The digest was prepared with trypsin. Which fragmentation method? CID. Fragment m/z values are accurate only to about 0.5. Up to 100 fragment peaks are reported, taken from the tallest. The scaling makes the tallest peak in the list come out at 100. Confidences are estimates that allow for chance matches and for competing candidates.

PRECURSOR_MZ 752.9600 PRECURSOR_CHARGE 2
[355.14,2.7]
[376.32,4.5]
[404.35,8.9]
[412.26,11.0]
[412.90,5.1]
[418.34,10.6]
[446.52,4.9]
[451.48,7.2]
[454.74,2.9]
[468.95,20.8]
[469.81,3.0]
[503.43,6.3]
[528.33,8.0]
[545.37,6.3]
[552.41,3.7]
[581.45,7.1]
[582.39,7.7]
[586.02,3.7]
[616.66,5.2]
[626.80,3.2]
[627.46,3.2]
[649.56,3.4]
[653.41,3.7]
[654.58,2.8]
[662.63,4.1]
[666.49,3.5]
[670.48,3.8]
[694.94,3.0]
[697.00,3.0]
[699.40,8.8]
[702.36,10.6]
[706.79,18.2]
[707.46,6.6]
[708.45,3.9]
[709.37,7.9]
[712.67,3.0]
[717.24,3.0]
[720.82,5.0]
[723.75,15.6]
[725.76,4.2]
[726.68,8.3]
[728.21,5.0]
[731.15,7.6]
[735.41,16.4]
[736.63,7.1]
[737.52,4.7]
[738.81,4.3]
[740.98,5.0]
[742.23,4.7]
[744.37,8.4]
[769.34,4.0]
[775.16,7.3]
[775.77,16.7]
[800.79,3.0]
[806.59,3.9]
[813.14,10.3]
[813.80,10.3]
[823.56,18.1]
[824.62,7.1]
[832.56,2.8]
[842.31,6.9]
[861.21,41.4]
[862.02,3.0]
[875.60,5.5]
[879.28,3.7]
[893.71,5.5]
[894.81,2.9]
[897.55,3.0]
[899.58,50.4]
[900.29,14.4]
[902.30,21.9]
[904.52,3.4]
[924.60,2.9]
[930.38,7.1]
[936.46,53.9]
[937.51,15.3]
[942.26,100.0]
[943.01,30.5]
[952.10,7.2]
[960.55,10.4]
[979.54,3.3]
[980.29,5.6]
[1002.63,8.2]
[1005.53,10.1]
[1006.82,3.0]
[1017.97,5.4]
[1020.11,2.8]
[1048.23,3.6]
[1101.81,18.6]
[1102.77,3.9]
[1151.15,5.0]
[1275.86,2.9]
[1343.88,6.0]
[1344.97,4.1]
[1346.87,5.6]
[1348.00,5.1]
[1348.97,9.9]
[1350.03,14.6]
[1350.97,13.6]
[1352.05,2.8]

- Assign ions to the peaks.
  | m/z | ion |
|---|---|
| 1101.81 | y10 |
| 960.55 | b6 |
| 404.35 | b1 |
| 726.68 | b4-H2O |
| 1002.63 | y9 |
| 528.33 | y5-NH3 |
| 503.43 | b2 |
| 545.37 | y5 |
| 376.32 | a1 |

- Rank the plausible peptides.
  (+304.21)-VVLQSEVASLR [0.90]